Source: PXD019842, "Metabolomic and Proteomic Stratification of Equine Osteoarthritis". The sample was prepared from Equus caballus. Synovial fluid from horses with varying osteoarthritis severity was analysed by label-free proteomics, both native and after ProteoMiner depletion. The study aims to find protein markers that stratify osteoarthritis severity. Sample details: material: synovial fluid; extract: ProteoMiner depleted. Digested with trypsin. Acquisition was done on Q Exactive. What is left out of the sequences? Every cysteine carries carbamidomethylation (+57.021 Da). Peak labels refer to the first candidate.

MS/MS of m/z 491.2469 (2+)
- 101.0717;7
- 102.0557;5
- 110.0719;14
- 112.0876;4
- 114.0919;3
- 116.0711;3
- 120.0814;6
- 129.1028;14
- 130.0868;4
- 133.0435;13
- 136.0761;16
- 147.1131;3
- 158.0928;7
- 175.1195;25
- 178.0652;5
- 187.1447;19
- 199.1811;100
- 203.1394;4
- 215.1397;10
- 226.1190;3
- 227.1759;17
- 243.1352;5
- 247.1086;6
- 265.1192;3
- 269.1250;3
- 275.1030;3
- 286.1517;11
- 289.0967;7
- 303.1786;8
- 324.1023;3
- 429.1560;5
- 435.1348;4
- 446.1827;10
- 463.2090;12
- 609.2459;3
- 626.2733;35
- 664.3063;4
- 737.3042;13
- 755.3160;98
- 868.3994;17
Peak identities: y1+ = 175.1195; y2+ = 303.1786; y3+ = 463.2090; y4+ = 626.2733; y5+ = 755.3160; y6+ = 868.3994; b2+ = 227.1759; y1-NH3+ = 158.0928; y2-NH3+ = 286.1517; y3-NH3+ = 446.1827; y4-NH3+ = 609.2459; y5-H2O+ = 737.3042; a2+ = 199.1811; IE-CO internal = 215.1397; IE internal = 243.1352; CQ internal = 289.0967; YC internal = 324.1023; imm. Q = 101.0717; imm. E = 102.0557; imm. R-NH3 = 112.0876; imm. C(cam) = 133.0435; imm. Y = 136.0761
Peptide matches: {"LIEYCQR": 0.99}
PTMs: only the fixed ones
Chemical formula: C42H68N12O13S
Monoisotopic mass: 980.4750 Da
Mass error: +4.4 ppm
Intensity explained: 80%
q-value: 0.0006
Precursor neutral mass: 980.479 Da
Order not fixed by the main ion series: none